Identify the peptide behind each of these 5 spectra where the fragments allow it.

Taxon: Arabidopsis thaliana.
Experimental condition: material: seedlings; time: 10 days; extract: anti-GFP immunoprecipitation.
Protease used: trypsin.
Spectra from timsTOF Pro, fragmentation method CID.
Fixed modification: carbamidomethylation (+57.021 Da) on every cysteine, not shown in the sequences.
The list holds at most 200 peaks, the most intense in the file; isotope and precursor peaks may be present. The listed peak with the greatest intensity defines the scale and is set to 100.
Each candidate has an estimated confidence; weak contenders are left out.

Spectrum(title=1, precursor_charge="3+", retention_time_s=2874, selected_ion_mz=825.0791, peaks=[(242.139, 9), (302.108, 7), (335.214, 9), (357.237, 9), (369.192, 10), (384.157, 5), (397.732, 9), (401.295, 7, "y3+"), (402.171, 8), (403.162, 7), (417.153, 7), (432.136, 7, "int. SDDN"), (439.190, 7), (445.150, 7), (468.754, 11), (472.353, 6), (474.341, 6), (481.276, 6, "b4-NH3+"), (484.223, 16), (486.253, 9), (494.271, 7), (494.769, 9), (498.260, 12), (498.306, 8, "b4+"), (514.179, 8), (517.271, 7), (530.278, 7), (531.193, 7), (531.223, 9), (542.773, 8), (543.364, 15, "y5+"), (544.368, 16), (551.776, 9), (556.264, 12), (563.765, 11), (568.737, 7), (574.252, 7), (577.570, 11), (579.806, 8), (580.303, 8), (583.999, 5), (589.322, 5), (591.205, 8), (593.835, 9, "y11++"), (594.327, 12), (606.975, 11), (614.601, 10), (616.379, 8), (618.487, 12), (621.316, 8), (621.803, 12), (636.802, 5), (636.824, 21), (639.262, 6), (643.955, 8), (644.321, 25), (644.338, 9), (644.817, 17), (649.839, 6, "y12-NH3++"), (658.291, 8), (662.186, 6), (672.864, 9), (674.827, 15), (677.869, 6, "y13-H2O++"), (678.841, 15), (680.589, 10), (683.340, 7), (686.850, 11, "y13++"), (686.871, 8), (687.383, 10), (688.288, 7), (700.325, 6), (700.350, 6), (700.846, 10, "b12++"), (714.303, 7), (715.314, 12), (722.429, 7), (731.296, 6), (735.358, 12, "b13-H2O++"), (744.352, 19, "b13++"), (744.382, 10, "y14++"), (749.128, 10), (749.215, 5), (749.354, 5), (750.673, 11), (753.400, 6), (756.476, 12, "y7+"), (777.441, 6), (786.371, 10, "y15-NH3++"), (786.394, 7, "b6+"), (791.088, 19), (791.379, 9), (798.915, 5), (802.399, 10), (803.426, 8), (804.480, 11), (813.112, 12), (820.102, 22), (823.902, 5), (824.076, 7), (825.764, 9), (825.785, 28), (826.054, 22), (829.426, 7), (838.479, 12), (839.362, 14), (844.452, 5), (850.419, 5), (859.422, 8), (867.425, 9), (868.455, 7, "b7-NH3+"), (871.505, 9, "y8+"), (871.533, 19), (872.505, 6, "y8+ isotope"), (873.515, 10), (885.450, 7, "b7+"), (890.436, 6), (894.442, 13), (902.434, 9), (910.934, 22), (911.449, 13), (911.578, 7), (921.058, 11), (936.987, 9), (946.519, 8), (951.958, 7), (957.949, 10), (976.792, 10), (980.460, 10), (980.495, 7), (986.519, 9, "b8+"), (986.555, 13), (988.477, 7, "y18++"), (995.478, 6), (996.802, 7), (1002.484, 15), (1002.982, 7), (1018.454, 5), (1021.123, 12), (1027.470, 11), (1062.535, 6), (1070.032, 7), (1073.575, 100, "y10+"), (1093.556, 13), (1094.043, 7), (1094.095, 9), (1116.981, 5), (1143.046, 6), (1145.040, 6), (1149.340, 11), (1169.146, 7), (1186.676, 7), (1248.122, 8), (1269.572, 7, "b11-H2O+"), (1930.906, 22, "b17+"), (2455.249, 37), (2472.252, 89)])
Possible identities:
#1 QKLQQCVTDGELSDDNVAALLR | 0.90
Backbone bonds with an ion: 12 of 21

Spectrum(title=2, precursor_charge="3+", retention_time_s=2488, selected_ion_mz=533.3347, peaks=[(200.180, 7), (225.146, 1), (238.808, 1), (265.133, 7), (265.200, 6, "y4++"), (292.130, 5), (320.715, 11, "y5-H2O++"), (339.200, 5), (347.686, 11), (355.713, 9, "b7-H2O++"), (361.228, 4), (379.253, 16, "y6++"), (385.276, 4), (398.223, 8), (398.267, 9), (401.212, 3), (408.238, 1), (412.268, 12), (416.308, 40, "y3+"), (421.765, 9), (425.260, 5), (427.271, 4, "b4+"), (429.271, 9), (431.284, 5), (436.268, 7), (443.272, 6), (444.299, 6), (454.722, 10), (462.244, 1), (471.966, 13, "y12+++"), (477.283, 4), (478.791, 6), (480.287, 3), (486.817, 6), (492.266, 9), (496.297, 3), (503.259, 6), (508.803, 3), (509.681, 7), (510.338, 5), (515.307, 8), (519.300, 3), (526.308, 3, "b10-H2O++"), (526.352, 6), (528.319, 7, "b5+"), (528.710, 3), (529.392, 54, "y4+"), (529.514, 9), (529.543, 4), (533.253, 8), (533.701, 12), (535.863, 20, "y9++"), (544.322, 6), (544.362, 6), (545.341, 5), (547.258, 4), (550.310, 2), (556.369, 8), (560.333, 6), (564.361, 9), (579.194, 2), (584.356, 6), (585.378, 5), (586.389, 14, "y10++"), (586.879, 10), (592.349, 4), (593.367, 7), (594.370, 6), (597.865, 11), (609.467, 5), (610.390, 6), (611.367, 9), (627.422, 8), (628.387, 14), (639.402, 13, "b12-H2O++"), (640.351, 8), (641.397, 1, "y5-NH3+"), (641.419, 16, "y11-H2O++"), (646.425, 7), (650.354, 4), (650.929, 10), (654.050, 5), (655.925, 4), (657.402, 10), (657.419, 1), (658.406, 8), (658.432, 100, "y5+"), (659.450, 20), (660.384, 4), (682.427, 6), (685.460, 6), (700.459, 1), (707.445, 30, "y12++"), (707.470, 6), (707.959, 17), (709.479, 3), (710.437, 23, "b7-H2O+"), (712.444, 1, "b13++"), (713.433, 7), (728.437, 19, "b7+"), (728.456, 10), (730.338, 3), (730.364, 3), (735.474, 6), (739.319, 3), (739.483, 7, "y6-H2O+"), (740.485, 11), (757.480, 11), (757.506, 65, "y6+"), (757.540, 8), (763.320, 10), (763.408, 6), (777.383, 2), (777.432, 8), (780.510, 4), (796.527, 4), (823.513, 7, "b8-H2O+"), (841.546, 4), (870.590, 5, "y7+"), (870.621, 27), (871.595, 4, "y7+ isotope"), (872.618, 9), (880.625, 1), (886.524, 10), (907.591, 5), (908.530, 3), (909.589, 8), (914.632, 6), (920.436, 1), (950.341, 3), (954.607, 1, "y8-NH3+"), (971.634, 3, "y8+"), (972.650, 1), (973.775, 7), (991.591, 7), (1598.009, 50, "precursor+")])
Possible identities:
#1 AINKTVTIVELIKR | 0.99
Backbone bonds with an ion: 10 of 13

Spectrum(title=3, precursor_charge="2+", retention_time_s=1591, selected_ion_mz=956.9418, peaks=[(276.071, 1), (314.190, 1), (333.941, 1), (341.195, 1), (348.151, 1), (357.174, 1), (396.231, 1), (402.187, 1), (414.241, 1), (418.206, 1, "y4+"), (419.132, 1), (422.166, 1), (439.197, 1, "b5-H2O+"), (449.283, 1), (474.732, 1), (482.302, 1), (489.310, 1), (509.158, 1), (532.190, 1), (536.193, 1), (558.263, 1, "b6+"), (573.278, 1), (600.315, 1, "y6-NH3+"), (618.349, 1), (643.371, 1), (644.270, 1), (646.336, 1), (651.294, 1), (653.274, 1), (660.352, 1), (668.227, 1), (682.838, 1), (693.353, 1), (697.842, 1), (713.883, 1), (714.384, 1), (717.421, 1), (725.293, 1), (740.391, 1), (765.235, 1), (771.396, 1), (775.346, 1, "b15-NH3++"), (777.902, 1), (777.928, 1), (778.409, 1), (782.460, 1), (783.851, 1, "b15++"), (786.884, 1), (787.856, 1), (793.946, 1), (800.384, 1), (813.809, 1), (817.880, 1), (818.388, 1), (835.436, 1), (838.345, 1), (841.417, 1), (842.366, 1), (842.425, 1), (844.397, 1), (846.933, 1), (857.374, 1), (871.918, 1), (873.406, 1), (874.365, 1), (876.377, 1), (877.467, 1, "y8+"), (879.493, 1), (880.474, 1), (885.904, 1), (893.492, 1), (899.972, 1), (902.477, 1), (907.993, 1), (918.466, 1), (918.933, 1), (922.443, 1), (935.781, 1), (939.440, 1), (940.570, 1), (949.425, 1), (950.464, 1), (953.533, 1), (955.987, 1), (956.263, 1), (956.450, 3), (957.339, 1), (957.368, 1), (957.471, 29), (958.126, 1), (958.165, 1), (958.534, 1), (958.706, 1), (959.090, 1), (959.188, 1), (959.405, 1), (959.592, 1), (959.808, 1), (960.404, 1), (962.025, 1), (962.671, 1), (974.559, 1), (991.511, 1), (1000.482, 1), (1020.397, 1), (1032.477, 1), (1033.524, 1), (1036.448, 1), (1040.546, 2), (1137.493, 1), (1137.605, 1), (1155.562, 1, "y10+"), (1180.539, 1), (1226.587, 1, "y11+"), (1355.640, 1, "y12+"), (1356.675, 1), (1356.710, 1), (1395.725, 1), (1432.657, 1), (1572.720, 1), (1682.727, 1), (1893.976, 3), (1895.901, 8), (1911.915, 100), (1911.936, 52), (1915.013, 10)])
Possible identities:
#1 NGGIDTEADYPYKAADGR | 0.60

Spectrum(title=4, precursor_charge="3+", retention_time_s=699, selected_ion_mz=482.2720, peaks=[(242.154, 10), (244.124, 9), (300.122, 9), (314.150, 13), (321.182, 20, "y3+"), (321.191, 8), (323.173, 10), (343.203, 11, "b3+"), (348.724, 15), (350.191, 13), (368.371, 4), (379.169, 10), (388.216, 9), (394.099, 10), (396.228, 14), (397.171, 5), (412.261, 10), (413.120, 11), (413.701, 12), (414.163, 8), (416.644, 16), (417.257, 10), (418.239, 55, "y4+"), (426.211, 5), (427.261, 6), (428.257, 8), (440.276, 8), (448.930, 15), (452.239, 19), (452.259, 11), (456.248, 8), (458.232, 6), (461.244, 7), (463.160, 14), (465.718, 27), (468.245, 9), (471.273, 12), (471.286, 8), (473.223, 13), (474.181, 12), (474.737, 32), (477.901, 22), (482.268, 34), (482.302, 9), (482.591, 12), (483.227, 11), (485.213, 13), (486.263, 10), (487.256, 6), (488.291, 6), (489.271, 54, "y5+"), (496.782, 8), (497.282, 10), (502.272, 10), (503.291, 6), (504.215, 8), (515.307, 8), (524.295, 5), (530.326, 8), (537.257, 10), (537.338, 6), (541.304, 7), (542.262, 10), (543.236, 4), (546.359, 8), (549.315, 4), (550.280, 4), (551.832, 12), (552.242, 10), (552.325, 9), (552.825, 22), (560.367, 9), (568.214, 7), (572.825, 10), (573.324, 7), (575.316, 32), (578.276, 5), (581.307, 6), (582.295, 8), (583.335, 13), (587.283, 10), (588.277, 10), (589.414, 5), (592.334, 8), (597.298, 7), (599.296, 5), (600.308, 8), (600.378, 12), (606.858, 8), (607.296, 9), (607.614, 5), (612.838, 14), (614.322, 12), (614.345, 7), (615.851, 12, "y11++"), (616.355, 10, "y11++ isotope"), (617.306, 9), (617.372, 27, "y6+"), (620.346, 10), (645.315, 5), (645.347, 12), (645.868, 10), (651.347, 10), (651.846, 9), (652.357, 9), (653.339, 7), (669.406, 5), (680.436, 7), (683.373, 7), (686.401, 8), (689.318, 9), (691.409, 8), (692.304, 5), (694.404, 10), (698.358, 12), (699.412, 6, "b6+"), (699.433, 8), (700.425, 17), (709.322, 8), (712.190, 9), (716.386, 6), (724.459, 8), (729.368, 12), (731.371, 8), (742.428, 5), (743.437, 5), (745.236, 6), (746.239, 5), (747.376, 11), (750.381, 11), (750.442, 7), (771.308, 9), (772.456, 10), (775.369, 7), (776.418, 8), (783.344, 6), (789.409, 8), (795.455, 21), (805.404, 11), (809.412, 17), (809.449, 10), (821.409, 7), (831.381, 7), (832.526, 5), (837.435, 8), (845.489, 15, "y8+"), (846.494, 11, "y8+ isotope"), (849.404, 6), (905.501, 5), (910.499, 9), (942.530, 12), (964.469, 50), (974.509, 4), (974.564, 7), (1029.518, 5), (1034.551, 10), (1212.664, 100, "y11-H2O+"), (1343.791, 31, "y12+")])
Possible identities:
#1 TLQKEVEKAPSSK | 0.99
Backbone bonds with an ion: 9 of 12

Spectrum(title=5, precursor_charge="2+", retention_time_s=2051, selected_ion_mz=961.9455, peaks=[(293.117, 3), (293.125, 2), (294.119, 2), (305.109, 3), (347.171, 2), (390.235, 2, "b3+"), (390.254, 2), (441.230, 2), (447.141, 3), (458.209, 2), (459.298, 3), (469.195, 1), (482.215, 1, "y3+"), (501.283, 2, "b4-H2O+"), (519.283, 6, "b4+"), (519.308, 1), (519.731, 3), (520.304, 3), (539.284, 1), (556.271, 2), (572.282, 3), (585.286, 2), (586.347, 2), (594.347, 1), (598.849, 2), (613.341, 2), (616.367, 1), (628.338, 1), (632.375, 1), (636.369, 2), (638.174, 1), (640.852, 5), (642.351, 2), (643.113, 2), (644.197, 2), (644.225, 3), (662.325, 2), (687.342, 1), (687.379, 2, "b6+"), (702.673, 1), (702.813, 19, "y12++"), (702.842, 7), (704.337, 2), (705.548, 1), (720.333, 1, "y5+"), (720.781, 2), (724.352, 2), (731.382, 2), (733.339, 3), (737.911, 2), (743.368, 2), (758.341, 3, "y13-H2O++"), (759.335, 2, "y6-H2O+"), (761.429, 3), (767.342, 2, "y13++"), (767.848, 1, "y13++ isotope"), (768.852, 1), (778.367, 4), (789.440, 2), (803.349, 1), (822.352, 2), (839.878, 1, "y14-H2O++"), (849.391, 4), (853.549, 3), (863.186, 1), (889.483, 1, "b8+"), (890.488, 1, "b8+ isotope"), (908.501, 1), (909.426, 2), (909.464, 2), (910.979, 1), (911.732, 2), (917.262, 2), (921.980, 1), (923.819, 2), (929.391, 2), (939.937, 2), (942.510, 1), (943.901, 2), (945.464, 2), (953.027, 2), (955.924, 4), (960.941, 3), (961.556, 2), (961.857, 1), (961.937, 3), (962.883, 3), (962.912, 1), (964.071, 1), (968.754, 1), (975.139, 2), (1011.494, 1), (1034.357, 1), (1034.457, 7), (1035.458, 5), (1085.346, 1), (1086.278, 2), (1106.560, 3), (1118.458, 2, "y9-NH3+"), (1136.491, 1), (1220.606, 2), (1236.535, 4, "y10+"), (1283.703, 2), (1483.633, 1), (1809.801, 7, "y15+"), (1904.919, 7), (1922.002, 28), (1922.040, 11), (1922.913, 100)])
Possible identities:
#1 LLYEPATTPCGHTFCR | 0.90
Backbone bonds with an ion: 7 of 15